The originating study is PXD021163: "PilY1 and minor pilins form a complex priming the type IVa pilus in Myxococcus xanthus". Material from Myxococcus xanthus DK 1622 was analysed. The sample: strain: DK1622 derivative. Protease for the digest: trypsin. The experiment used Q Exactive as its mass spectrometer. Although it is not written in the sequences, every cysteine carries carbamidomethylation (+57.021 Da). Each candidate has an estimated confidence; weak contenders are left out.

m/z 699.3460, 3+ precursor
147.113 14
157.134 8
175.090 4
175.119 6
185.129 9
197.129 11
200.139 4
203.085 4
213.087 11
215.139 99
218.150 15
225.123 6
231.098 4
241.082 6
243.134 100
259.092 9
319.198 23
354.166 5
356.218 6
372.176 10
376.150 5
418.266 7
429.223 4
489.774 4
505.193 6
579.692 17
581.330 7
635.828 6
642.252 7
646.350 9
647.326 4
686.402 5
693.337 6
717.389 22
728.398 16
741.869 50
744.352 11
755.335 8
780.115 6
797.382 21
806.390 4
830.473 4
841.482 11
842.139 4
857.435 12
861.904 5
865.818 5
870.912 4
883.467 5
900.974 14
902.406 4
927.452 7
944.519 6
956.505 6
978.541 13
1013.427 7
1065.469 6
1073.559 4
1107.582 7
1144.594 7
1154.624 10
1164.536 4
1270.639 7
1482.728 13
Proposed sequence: LELEEPDYEHIFYVTAK
How sure: 99%
Mods: none; Chemical formula: C98H142N20O31; Theoretical neutral mass: 2095.0150 Da; Intensity explained: 70%; Bond coverage: 15 of 16; Protein: Glu/Leu/Phe/Val dehydrogenase family protein (MXAN_4327, Q1D4C2); Order taken from the database: L1-E2
Fragment matches: 147.113 y1 +K; 218.150 y2 +A; 319.198 y3 +T; 418.266 y4 +V; 581.330 y5 +Y; 728.398 y6 +F; 841.482 y7 +I; 978.541 y8 +H; 489.774 y8 2+; 1107.582 y9 +E; 1270.639 y10 +Y; 635.828 y10 2+; 693.337 y11 2+ +D; 1482.728 y12 +P; 741.869 y12 2+; 806.390 y13 2+ +E; 870.912 y14 2+ +E; 927.452 y15 2+ +L; 243.134 b2 +LE; 356.218 b3 +L; 200.139 y2-H2O; 797.382 y13-H2O 2+; 861.904 y14-H2O 2+; 225.123 b2-H2O; 215.139 a2; 213.087 PD internal; 231.098 EE-CO internal; 241.082 EE-H2O internal; 259.092 EE internal; 354.166 ELE-H2O internal; 372.176 ELE internal; 376.150 PDY internal; 505.193 EPDY internal; 642.252 PDYEH internal; 755.335 PDYEHI internal